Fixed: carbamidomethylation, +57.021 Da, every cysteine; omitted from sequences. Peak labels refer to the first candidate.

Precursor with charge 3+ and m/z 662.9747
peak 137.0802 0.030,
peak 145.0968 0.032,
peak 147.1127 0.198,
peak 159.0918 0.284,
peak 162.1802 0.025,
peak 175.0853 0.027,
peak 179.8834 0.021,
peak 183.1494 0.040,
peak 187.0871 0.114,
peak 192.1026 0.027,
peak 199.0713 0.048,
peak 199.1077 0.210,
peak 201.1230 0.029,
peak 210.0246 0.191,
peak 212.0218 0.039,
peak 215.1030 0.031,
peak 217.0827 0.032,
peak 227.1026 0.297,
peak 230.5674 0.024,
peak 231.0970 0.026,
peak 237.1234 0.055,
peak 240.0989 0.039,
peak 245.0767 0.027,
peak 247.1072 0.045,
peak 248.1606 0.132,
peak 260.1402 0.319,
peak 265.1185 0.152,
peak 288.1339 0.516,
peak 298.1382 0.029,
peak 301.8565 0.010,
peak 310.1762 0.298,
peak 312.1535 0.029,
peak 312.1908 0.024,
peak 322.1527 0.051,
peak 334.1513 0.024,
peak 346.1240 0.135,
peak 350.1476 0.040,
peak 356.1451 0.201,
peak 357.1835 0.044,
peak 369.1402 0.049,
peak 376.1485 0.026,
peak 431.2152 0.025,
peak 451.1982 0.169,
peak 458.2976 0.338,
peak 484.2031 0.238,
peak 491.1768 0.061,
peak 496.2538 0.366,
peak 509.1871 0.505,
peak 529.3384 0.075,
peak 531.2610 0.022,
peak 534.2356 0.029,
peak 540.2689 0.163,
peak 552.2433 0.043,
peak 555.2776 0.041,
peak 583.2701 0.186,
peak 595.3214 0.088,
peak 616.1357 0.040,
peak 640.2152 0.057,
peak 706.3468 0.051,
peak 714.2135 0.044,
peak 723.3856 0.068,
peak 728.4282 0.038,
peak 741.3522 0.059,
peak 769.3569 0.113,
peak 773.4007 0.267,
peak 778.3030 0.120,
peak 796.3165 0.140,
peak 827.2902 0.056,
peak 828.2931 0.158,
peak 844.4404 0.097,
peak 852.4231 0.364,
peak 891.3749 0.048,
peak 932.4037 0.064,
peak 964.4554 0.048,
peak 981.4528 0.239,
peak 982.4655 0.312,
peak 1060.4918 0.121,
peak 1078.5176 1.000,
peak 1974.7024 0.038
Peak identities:
1078.52,y8
288.13,b2
509.19,int(YTED)
496.25,y3
852.42,y6
260.14,a2
310.18,y2
227.10,int(PE)
159.09,imm W
484.20,int(PEEQ)
199.11,int(PE-CO)
356.15,int(PEE)
147.11,y1
583.27,int(PEEQV)
451.20,b3
265.12,int(YT)
796.32,b6
346.12,int(TED)
778.30,b6-H2O
595.32,y4
723.39,y5
237.12,int(YT-CO)
322.15,int(WY-CO)
706.35,y5-NH3
247.11,int(YT-H2O)
552.24,b4
350.15,int(WY)
217.08,int(ED-CO)
534.24,b4-H2O
245.08,int(ED)
231.10,int(TE)
First choice: TWYTEDIPEEQVWYK
Estimated confidence: very high
Mods: none
Molecular formula: C94H127N19O29
Precursor mass error: -1.2 ppm
Explained intensity: 63%
Bond coverage: 11 of 14
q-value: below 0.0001
From protein: Heterokaryon incompatibility domain-containing protein (SMACR_08522, A0A8S8ZHQ2)
Residues: 537-551
Protein's organism: Sordaria macrospora
Residues whose order the peaks leave open: T1-W2, E5-D6, P8-E9

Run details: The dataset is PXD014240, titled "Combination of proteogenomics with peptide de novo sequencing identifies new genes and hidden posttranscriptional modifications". Organism: Sordaria macrospora. Experimental condition: strain: R19027 (wild type); genotype: wild type; genome: PRJNA391581; material: mycelium; time: 7 days; medium: BMM liquid medium; method: trypsin digestion, pH 8. Cleavage enzyme: trypsin.